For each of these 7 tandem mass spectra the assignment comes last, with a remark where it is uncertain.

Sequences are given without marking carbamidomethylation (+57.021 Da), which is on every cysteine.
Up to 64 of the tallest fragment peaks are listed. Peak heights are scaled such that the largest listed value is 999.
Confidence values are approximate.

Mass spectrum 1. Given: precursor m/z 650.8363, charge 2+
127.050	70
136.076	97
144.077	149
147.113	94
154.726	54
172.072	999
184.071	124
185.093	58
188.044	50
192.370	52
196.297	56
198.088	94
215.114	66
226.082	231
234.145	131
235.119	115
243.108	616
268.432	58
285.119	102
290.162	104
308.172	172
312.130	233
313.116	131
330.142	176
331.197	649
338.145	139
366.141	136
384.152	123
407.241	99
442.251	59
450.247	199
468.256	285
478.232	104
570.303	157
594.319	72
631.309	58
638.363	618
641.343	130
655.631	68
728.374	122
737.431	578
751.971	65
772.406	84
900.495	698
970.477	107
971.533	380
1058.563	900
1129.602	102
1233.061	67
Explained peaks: no assignments
Rank 1: unassigned

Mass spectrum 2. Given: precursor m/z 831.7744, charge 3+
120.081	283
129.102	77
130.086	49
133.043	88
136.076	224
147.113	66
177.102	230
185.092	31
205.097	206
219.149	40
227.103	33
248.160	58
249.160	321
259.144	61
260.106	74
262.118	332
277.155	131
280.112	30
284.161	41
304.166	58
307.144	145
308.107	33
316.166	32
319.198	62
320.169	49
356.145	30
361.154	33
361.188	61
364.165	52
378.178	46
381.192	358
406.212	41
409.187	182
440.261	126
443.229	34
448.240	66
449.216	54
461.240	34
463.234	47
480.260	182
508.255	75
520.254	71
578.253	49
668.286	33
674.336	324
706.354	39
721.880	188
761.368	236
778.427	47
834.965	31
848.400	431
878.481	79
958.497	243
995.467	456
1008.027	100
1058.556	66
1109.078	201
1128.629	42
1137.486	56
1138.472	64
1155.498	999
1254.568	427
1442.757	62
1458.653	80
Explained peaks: no assignments
Rank 1: unknown

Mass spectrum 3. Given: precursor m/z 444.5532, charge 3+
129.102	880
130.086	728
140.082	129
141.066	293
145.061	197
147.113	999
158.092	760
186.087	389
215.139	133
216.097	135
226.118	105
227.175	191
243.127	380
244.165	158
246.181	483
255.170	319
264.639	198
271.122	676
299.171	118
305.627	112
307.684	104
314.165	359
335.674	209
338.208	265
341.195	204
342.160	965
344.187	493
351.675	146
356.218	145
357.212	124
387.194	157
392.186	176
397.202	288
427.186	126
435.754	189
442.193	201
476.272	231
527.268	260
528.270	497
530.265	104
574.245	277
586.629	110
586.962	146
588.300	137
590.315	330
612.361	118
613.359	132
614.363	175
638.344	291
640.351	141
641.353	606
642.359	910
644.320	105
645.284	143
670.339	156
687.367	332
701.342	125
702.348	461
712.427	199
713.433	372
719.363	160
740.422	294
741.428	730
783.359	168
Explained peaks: 147.113 (y1 +K) | 246.181 (y2 +V) | 476.272 (y4 +TE) | 590.315 (y5 +N) | 687.367 (y6 +P) | 344.187 (y6^2+) | 574.245 (b5) | 645.284 (b6 +A) | 129.102 (y1-18) | 130.086 (y1-17) | 357.212 (y3-18) | 670.339 (y6-17) | 335.674 (y6-17^2+) | 442.193 (b4-17)
Rank 1: DNKTDAPNTEVK
ID confidence: probable, 95%

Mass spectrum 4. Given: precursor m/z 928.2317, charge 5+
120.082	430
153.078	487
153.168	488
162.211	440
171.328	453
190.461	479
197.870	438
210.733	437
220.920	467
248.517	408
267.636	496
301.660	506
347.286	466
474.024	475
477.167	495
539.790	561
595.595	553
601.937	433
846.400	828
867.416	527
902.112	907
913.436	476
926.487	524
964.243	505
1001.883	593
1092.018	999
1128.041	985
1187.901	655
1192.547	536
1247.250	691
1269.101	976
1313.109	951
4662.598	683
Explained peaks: no assignments
Rank 1: no confident match

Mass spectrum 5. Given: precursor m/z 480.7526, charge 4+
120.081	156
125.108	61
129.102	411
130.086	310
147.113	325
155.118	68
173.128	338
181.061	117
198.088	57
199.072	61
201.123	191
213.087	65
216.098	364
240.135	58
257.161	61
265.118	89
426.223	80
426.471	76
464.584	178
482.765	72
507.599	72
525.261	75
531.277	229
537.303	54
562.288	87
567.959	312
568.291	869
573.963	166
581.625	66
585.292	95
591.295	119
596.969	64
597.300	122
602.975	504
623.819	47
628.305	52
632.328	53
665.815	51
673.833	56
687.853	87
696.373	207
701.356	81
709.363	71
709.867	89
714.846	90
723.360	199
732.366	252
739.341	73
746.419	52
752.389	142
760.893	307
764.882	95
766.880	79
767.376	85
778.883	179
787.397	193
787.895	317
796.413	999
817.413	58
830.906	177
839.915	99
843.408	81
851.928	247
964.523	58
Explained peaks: 147.113 (y1 +K) | 746.419 (y6) | 964.523 (y8 +FA) | 482.765 (y8^2+) | 696.373 (y12^2+) | 464.584 (y12^3+) | 760.893 (y13^2+ +E) | 507.599 (y13^3+) | 796.413 (y14^2+ +A) | 531.277 (y14^3+) | 573.963 (y15^3+ +Q) | 602.975 (y16^3+ +S) | 201.123 (b2 +LS) | 129.102 (y1-18) | 130.086 (y1-17) | 257.161 (y2-18) | 687.853 (y12-17^2+) | 787.895 (y14-17^2+) | 851.928 (y15-17^2+) | 764.882 (b14-18^2+) | 173.128 (a2) | 198.088 (int(SQ-18)) | 216.098 (int(SQ)) | 120.081 (imm. F)
Rank 1: LSQAEARAEFAERSVQK
ID confidence: probable, 95%

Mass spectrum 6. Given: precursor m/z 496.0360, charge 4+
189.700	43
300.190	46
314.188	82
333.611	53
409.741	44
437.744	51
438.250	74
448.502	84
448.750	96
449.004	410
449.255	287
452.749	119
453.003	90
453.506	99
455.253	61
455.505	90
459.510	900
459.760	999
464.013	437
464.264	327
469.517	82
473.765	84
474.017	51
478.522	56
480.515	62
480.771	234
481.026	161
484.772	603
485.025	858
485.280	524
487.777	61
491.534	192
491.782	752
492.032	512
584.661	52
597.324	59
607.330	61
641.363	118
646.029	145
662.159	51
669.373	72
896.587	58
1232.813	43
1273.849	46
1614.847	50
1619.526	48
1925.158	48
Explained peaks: no assignments
Rank 1: unassigned

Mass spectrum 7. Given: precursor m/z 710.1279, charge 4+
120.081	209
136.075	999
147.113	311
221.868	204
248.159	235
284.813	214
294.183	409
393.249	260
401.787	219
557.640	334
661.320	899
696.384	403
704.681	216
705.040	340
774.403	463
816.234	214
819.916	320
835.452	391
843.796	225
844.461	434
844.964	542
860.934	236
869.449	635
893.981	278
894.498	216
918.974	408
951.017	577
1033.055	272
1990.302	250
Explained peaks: 147.113 (y1 +K) | 248.159 (y2 +T) | 661.320 (y5 +YSY) | 774.403 (y6 +I) | 844.461 (b15^2+) | 951.017 (b17^2+ +VN) | 835.452 (b15-18^2+) | 136.075 (imm. Y) | 844.964 (b15^2+ M+1)
Rank 1: TREEILSLISHHVTAVNYIYSYTK
ID confidence: probable, 90%

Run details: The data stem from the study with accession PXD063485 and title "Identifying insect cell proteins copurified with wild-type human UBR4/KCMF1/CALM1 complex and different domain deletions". The sample was prepared from Trichoplusia ni. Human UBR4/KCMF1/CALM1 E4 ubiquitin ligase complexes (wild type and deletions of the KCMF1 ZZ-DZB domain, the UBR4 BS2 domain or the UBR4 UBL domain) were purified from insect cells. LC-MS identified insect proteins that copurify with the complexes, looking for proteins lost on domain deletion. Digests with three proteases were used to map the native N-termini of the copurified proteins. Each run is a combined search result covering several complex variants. Sample details: strain: High Five cells; material: purified recombinant human UBR4/KCMF1/CALM1 complex with copurified insect proteins; extract: HisTrap affinity and size-exclusion purification. Enzymatic digestion was performed using trypsin. How were the spectra acquired? On Orbitrap Exploris 480, using HCD.